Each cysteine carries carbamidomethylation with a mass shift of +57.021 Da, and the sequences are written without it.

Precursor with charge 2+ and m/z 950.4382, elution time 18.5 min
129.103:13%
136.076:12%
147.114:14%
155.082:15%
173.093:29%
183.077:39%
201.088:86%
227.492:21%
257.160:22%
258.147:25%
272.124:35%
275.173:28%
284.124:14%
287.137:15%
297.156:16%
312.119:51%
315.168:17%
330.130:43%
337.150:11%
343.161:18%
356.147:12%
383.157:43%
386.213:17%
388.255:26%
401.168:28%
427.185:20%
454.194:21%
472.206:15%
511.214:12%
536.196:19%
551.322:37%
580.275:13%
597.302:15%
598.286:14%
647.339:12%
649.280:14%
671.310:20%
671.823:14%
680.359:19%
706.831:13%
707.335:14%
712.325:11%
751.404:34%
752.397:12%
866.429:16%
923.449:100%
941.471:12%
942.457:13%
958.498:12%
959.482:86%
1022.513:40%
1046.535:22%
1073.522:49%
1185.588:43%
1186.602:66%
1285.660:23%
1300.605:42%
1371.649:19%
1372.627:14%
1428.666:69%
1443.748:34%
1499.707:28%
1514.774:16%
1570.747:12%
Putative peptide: EAEAAGADYVGDAEYIQK, secure
Elemental formula: C82H122N20O32
Monoisotopic mass: 1898.8534 Da
Matched intensity: 60%
Backbone bonds with an ion: 16 of 17
Order not shown by the fragments: E1-A2
Assigned peaks: y1-H2O (129.103), immonium Y (136.076), y1 (147.114), a2 (173.093), b2-H2O (183.077), b2 (201.088), y2-H2O (257.160), y2-NH3 (258.147), int AEA (272.124), y2 (275.173), b3-H2O (312.119), b3 (330.130), int AEAA (343.161), b4-H2O (383.157), y3 (388.255), b4 (401.168), b5-H2O (454.194), b5 (472.206), b6-H2O (511.214), y4 (551.322), y5 (680.359), y6 (751.404), y7 (866.429), y8 (923.449), y9 (1022.513), y10 (1185.588), y11 (1300.605), y12 (1371.649), y13 (1428.666), y14 (1499.707), y15 (1570.747)

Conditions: Proteolytic enzyme: trypsin. Acquired on Q Exactive HF with HCD.